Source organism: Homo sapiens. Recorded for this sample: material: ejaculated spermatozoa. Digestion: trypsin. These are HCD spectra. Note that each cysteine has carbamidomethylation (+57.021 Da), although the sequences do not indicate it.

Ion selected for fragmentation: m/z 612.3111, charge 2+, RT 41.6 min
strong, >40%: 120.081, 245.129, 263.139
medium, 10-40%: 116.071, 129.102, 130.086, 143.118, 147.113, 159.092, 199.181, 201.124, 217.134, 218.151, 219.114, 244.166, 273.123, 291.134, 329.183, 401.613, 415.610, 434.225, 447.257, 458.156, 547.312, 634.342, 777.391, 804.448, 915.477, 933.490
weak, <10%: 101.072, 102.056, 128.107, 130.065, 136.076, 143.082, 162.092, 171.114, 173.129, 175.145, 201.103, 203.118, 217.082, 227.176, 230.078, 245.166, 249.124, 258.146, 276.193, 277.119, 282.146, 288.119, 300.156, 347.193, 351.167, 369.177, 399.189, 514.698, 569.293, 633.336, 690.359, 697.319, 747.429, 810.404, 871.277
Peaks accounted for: y1 at 147.113, y2 at 218.151, y3 at 347.193, y4 at 434.225, y5 at 547.312, y6 at 634.342, y7 at 747.429, y8 at 804.448, y9 at 933.490, b2 at 291.134, y1-18 at 129.102, y1-17 at 130.086, y2-17 at 201.124, y3-18 at 329.183, y9-18 at 915.477, b2-18 at 273.123, a1 at 116.071, a2 at 263.139, int(GL-28) at 143.118, int(GL) at 171.114, int(SE) at 217.082, int(FE-28) at 249.124, int(GLS) at 258.146, int(FE) at 277.119, int(EGL-18) at 282.146, int(SEA) at 288.119, int(EGL) at 300.156, imm. E at 102.056, imm. F at 120.081
Shortlist:
1. [Acetyl]-TFEGLSLSEAK, 99%
Modifications: acetylation on the N-terminus
Precursor error: -0.4 ppm
Backbone bonds with an ion: 9 of 10
Protein's organism: Homo sapiens
Residues the ladder does not order: T1-F2